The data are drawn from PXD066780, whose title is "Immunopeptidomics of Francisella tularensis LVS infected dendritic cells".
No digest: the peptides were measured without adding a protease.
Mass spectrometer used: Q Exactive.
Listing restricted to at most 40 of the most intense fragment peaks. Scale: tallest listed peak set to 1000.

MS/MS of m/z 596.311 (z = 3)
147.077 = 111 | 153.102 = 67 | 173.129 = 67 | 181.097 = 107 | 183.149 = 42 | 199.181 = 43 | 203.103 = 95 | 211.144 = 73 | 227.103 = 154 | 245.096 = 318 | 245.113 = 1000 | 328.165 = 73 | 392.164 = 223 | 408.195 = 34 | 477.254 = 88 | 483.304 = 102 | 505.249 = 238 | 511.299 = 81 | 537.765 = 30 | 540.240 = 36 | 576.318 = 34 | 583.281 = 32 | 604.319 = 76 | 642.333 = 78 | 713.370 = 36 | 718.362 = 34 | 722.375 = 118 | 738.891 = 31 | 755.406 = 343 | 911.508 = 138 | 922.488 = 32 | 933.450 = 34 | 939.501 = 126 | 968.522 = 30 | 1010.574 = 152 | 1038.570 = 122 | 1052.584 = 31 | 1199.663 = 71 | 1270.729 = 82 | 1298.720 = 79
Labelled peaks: b2-CH4SO (181.097); y2-H2O (227.103); b2 (245.096); y2 (245.113); b3-CH4SO (328.165); b3 (392.164); internal-M(ox)FI (408.195); a4 (477.254); b4 (505.249); internal-PRASV (511.299); b5 (604.319); b13-H2O++ (713.370); b6 (718.362); b13++ (722.375); y7 (755.406); b8 (933.450); y9 (968.522)
Shortlist: {"PM(ox)FIVNTNVPRASVPE": "99%"}
Modifications: oxidation on M2
Molecular formula: C79H127N21O24S
Calculated mass: 1785.9084 Da
Explained intensity: 64%
Protein match: Macrophage migration inhibitory factor (Mif, P34884)
Taxon: Mus musculus
Residues whose order the peaks leave open: P1-M2, P10-S13, P15-E16